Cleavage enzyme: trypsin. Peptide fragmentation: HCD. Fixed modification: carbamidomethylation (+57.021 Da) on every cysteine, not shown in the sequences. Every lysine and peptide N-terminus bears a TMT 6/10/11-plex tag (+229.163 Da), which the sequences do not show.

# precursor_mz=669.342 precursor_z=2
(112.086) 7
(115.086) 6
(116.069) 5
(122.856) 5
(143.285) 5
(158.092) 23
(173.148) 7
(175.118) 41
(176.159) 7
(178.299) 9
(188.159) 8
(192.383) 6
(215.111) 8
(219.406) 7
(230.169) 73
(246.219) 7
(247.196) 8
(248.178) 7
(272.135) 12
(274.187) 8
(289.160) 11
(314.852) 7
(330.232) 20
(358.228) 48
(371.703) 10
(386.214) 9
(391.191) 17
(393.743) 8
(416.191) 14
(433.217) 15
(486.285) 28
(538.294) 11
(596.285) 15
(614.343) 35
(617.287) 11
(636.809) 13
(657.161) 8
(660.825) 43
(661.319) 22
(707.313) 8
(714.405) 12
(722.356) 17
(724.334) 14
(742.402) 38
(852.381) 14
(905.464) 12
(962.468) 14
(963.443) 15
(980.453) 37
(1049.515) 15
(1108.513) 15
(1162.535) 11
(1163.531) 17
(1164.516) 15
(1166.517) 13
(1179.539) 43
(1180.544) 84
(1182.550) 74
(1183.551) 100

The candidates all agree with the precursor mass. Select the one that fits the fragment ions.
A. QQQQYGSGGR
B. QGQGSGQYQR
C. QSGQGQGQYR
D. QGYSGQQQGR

QQQQYGSGGR, listed as A. Looking at matched b and y ions, we get 13 for A, 3 for B, 3 for C and 4 for D.

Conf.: firm
Marked peaks: imm R-17 at 112.09, y1-17 at 158.09, y1 at 175.12, y2-17 at 215.11, whole tag at 230.17, y3-17 at 272.14, y3 at 289.16, a1 at 330.23, b1 at 358.23, y5-17 at 416.19, y5 at 433.22, b2 at 486.29, y6 at 596.29, b3 at 614.34, p-17^2 at 660.83, y7-17 at 707.31, a4 at 714.41, y7 at 724.33, b4 at 742.40, y8 at 852.38, b5 at 905.46, y9 at 980.45, b7 at 1049.52